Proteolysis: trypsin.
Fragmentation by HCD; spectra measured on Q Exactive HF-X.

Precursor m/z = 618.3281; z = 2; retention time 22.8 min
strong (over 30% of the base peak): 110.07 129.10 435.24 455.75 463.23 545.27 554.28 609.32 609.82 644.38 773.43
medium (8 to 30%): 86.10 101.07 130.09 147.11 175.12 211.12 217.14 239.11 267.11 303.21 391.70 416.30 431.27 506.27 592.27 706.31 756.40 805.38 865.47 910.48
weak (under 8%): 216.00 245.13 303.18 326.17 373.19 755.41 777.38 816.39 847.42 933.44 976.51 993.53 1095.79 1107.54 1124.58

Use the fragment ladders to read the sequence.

The precursor ion at m/z 618.3281 carries charge 2+, so its neutral mass is 1234.642 Da.

Here is the y series, read from the C-terminus and starting from water plus a proton (19.018):
y1 147.11: +128.09 = K
y2 303.21: +156.10 = R
y3 431.27: +128.06 = Q
y5 644.38: +213.11 = a gap, perhaps G + R, or N + V
y6 773.43: +129.05 = E
y7 910.48: +137.05 = H
Remaining mass between the last y ion and MH+: 325.17 = a gap, not read here

b series, read from the N-terminus, starting from a proton (1.007):
b? 326.17: +325.16 = a gap, not read here
b? 463.23: +137.06 = H
b? 592.27: +129.04 = E
b? 706.31: +114.04 = N
b? 805.38: +99.07 = V
b? 933.44: +128.06 = Q
The gap from the last b ion to the whole peptide (MH+, less water) is 284.20, which corresponds to a gap, perhaps K + R

These steps get as far as <gap 325.16>HENVQRK, leaving the gaps open.

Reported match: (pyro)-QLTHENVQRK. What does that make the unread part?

(pyro)-QLT accounts for the 325.16 gap (calc. 325.164).
Calculated mass 1234.642 Da; observed 1234.642 Da.

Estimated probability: 0.99
Fragment annotation:
* 609.82 = parent-NH3++
* 110.07 = imm H
* 773.43 = y6+
* 129.10 = y1-H2O+
* 455.75 = y7++
* 644.38 = y5+
* 463.23 = b4+
* 435.24 = a4+
* 609.32 = parent-H2O++
* 545.27 = b9++
* 592.27 = b5+
* 147.11 = y1+
* 506.27 = y8++
* 431.27 = y3+
* 706.31 = b6+
* 303.21 = y2+
* 86.10 = imm L/I
* 130.09 = y1-NH3+
* 805.38 = b7+
* 101.07 = imm Q
* 910.48 = y7+
* 239.11 = int. TH
* 756.40 = y6-NH3+
* 211.12 = int. TH-CO
* 267.11 = int. HE
* 326.17 = b3+
* 933.44 = b8+